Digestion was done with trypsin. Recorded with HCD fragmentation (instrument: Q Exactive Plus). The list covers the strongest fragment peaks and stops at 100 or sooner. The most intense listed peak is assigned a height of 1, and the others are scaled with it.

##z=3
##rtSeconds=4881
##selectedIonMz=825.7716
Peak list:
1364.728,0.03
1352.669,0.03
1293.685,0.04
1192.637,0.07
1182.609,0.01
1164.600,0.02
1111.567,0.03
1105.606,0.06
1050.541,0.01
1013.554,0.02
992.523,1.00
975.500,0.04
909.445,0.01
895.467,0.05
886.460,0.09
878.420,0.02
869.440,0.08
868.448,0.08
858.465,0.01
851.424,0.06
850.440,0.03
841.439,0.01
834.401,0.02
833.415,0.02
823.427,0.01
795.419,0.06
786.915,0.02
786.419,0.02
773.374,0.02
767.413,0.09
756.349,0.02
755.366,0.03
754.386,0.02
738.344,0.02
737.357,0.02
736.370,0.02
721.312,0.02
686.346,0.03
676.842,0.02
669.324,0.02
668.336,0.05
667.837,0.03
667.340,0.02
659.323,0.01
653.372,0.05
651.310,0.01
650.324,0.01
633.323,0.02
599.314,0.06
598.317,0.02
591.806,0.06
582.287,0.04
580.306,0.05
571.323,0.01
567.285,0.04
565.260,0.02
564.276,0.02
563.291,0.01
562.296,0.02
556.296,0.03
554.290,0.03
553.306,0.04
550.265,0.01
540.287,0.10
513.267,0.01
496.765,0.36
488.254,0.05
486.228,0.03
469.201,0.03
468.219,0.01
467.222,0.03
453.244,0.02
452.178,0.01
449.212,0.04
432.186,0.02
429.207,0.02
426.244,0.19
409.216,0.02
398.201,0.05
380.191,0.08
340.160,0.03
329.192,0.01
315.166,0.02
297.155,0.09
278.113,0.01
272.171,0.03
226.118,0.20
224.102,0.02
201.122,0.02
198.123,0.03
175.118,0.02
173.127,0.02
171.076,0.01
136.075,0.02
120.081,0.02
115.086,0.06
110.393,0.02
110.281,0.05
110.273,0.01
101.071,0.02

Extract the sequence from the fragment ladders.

Given a precursor m/z of 825.7716 and a charge of 3+, the neutral mass equals 2474.293 Da.

Reading the y ions from the C-terminus, with water plus a proton (19.018) as the start:
y1 175.118: +156.100 = R
y2 272.171: +97.053 = P
y3 329.192: +57.021 = G
y4 426.244: +97.052 = P
y5 540.287: +114.043 = N
y6 653.372: +113.085 = L/I
y7 767.413: +114.041 = N
y8 895.467: +128.054 = Q
y9 992.523: +97.056 = P
y10 1105.606: +113.083 = L/I
y11 1192.637: +87.031 = S
y12 1293.685: +101.048 = T
y13 1364.728: +71.043 = A
Subtract the last y ion from the whole peptide (MH+): 1110.57 = an unread stretch

From a start of one proton (1.007), the b ions read from the N-terminal end:
b2 201.122: +200.115 = a gap (could be L/I + S, or T + V, in either order)
b3 315.166: +114.044 = N
b4 429.207: +114.041 = N
b5 486.228: +57.021 = G
b6 599.314: +113.086 = L/I
b7 686.346: +87.032 = S
b8 773.374: +87.028 = S
b9 886.460: +113.086 = L/I
b11 1111.567: +225.107 = a gap (could be P + Q, in either order)
b12 1182.609: +71.042 = A

Partial sequence: [200.115 Da]NNGLSSL[225.107 Da]ATSLPQNLNPGPR. Any L could be I.

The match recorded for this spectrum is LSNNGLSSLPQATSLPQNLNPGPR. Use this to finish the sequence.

200.115: LS, 200.116 by calculation
225.107: PQ, 225.111 by calculation
Peptide mass: 2474.288 Da (calculated).

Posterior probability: 0.99
Matched peaks: imm. Q = 101.071 | a2 = 173.127 | y1 = 175.118 | PQ-28 internal = 198.123 | b2 = 201.122 | PQ internal = 226.118 | y2 = 272.171 | b3-18 = 297.155 | b3 = 315.166 | y3 = 329.192 | PQN internal = 340.160 | PQAT internal = 398.201 | y4-17 = 409.216 | y4 = 426.244 | b4 = 429.207 | LPQN internal = 453.244 | b5-18 = 468.219 | b5-17 = 469.201 | b5 = 486.228 | y9-17^2+ = 488.254 | y9^2+ = 496.765 | y5 = 540.287 | y10^2+ = 553.306 | PQNLN internal = 567.285 | b6-17 = 582.287 | PQATSL internal = 598.317 | b6 = 599.314 | y6 = 653.372 | b7-18 = 668.336 | b7-17 = 669.324 | b7 = 686.346 | b8-18 = 755.366 | b8-17 = 756.349 | y7 = 767.413 | b8 = 773.374 | y15-18^2+ = 786.419 | y15-18^2+ isotope = 786.915 | y15^2+ = 795.419 | a9 = 858.465 | b9-18 = 868.448 | b9-17 = 869.440 | b9 = 886.460 | y8 = 895.467 | y9-17 = 975.500 | y9 = 992.523 | y10 = 1105.606 | b11 = 1111.567 | b12-18 = 1164.600 | b12 = 1182.609 | y11 = 1192.637 | y12 = 1293.685 | b14-18 = 1352.669 | y13 = 1364.728